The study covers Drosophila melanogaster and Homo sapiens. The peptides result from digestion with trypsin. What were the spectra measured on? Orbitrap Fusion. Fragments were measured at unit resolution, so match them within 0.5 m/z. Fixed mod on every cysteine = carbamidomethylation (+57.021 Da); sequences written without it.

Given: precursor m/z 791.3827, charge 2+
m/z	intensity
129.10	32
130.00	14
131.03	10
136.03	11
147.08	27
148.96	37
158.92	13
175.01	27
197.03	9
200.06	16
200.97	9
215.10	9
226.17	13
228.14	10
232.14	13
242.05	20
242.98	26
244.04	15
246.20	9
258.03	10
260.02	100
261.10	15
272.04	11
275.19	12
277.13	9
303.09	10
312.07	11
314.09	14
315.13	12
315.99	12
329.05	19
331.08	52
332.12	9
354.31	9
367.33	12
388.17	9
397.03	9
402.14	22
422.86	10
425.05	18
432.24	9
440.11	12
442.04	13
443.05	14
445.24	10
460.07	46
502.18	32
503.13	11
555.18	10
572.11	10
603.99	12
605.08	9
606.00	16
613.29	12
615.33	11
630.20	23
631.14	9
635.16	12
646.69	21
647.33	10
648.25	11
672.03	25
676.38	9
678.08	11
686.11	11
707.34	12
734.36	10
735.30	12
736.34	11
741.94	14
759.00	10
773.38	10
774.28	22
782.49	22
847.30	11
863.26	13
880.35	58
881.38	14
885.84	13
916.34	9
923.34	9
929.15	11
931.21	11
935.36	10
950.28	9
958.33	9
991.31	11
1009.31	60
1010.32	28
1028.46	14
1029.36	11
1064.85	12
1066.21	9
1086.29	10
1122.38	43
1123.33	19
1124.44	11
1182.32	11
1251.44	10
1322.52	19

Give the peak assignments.
260.02 = b2+, 1009.31 = y8+, 880.35 = y7+, 331.08 = b3+, 460.07 = b4+, 1122.38 = y9+, 129.10 = y1-H2O+ or y2-H2O++, 502.18 = y4+, 1010.32 = y8+ 13C, 147.08 = y1+, 242.98 = b2-NH3+, 630.20 = y5+, 782.49 = prec-H2O++, 242.05 = b2-H2O+, 1123.33 = y9+ 13C, 1322.52 = y11+, 443.05 = b4-NH3+, 881.38 = y7+ 13C, 314.09 = b3-NH3+, 442.04 = b4-H2O+, 275.19 = y2+, 136.03 = imm Y, 503.13 = y4+ 13C, 555.18 = b5-H2O+, 1251.44 = y10+, 303.09 = a3+, 258.03 = y2-NH3+, 631.14 = y5+ 13C, 388.17 = y3+

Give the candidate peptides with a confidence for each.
{"MQAEIESYQNLQK": "very high"}

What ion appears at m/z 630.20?
The peak at m/z 630.20 is assigned to y5+, which represents the last 5 residues (QNLQK), charge 1+.

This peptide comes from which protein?
Probable prefoldin subunit 6 (Pfdn6, Q9VW56, Drosophila melanogaster), residues 12 to 24.